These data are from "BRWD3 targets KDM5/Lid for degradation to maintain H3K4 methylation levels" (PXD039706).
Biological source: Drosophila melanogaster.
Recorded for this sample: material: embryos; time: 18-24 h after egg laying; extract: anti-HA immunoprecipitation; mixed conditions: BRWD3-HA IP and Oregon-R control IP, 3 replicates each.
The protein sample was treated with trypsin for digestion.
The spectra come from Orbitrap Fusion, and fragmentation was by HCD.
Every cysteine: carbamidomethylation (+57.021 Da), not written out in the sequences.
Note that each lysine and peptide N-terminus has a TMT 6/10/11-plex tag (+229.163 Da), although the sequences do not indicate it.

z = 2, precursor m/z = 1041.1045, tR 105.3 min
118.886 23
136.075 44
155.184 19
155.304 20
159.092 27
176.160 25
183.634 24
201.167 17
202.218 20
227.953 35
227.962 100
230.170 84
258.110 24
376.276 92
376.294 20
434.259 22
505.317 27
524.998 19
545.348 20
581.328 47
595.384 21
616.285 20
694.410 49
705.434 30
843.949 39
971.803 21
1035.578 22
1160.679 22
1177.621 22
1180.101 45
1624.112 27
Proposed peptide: FGFLLNNVSEIIEK (very strong)
PTMs: only the fixed ones
Chemical formula: C92[13C]8H159N19[15N]2O26
Backbone bonds with an ion: 7 of 13
From protein: Aspartyl-tRNA synthetase, mitochondrial, isoform D (AspRS-m, M9PDL2)
Location: 749-762
Precursor neutral mass: 2080.194 Da
Fragment matches: whole tag 230.170 | y(1) 376.276 | b(2) 434.259 | y(2) 505.317 | b(3) 581.328 | b(4) 694.410 | b(7) 1035.578 | y(8) 1160.679